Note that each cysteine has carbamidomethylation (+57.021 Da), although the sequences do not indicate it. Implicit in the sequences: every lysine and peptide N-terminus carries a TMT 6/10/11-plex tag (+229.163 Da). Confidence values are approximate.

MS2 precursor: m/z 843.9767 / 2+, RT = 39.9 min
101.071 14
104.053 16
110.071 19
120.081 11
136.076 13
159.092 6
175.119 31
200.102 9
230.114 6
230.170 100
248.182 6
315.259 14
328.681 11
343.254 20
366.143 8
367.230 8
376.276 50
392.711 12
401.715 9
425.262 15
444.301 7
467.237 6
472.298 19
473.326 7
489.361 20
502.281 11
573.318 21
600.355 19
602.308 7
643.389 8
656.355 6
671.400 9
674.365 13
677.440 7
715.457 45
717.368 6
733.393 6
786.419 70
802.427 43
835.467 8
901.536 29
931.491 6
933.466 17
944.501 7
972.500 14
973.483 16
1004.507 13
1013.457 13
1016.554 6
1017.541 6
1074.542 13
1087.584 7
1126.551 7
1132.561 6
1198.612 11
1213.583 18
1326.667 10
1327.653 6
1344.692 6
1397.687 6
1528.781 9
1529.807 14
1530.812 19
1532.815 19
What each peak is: 376.28 is y1 +K, 489.36 is y2 +I, 715.46 is y4 +PE, 901.54 is y5 +W, 1016.55 is y6 +D, 1344.69 is y9 +EQA, 343.25 is b1 +I, 472.30 is b2 +E, 600.36 is b3 +Q, 671.40 is b4 +A, 786.42 is b5 +D, 972.50 is b6 +W, 315.26 is a1, 444.30 is a2, 944.50 is a6, 835.47 is p-NH3²⁺, 101.07 is immonium Q, 159.09 is immonium W, 230.17 is tag ion
Call: IEQADWPEIK, probability 99%
PTMs: only the fixed ones | Bond coverage: 8 of 9 | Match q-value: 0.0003 | Organism: Homo sapiens | Precursor neutral mass: 1685.939 Da | Residues the ladder does not order: P7-E8

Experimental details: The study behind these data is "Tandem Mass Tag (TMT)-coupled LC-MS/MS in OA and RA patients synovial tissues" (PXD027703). In terms of species, the sample is from Homo sapiens. Synovial tissue lysed in SDT buffer (SDS, Tris, DTT), trypsin digestion, TMT labelling, high pH reversed-phase fractionation into fractions, LC-MS/MS on Q Exactive. Sample details: run type: fraction series; material: synovial tissue; mixed groups: rheumatoid arthritis pools and osteoarthritis pools; extract: high pH reversed-phase peptide fraction. The protein sample was treated with trypsin for digestion. MS2 spectra: HCD, acquired on Q Exactive.